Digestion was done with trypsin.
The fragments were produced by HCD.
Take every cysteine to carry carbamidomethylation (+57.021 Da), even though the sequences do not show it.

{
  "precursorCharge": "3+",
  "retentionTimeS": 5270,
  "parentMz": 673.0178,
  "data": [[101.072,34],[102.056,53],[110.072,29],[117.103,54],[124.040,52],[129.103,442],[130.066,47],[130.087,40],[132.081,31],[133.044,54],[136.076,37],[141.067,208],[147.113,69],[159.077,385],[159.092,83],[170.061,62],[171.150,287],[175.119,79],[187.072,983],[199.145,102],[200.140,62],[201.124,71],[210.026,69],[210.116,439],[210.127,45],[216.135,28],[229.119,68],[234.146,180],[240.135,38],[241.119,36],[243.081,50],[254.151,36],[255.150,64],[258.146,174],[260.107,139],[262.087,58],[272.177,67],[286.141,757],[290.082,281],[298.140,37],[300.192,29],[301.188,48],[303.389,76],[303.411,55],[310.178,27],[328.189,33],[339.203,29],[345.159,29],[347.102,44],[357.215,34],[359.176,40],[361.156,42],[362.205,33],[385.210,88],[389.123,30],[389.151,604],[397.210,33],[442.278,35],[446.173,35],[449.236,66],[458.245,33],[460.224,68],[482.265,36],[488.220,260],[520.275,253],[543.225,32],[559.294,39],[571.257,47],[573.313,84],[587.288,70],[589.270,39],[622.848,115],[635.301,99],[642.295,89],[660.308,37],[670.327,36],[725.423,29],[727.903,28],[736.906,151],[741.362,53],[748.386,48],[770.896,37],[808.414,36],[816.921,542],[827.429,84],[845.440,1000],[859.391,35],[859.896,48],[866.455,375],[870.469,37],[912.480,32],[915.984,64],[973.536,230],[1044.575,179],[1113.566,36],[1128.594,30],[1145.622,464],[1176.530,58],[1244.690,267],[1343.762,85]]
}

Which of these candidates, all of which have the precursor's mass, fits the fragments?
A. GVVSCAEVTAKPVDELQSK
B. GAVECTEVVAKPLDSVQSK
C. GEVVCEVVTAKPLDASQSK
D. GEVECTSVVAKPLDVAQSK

Pick C, GEVVCEVVTAKPLDASQSK. Ion matches (b and y): 4 for A, 3 for B, 22 for C and 7 for D.

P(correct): 99%
Matched peaks: 845.440 -> y8; 187.072 -> b2; 286.141 -> b3; 389.151 -> internal VCE; 816.921 -> y15++; 1145.622 -> y11; 129.103 -> y1-H2O; 159.077 -> a2; 866.455 -> y16++; 171.150 -> internal VV-CO; 290.082 -> internal CE; 1244.690 -> y12; 488.220 -> internal EVVC; 520.275 -> y5; 973.536 -> y9; 234.146 -> y2; 1044.575 -> y10; 258.146 -> a3; 736.906 -> y14++; 260.107 -> internal VC; 622.848 -> y12++; 199.145 -> internal VV; 635.301 -> y6; 385.210 -> b4; 1343.762 -> y13; 827.429 -> y8-H2O; 573.313 -> y11++; 201.124 -> internal VT; 147.113 -> y1; 229.119 -> internal EV; 449.236 -> y4; 915.984 -> y17++; 200.140 -> internal AK; 262.087 -> internal CE-CO; 133.044 -> imm. C(cam); 102.056 -> imm. E; 748.386 -> y7; 301.188 -> internal TAK; 130.087 -> y1-NH3; 359.176 -> internal VVC; 808.414 -> y15-NH3++; 101.072 -> imm. Q; 357.215 -> a4; 362.205 -> y3; 397.210 -> internal PLDA; 328.189 -> internal EVV; 1128.594 -> y11-NH3; 300.192 -> internal VVT; 216.135 -> y2-H2O; 727.903 -> y14-H2O++; 310.178 -> internal EVV-H2O